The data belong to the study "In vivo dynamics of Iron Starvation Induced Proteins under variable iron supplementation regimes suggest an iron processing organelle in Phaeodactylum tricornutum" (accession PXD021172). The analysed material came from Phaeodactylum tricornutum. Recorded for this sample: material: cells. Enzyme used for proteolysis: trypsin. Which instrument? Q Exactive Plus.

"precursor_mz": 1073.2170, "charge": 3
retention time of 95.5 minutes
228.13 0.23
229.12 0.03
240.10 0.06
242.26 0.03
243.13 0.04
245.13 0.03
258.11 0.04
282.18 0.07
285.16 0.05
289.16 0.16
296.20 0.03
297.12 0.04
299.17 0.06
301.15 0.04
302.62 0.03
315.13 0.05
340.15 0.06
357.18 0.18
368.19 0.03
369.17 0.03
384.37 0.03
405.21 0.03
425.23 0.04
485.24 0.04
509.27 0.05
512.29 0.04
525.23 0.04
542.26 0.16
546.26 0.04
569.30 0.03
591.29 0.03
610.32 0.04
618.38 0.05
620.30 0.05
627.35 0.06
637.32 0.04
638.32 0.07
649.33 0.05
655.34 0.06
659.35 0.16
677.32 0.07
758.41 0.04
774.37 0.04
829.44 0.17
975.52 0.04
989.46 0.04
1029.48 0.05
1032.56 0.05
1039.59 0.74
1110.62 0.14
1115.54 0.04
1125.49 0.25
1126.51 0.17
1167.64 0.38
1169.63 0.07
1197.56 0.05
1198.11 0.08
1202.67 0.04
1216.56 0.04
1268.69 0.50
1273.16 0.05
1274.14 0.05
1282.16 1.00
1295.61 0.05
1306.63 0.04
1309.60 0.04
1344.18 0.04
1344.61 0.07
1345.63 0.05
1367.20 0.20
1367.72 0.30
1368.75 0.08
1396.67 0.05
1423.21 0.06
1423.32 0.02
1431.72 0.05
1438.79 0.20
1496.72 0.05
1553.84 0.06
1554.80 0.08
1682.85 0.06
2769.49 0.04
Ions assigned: no assignments
Rank 1: unknown
Precursor neutral mass: 3216.629 Da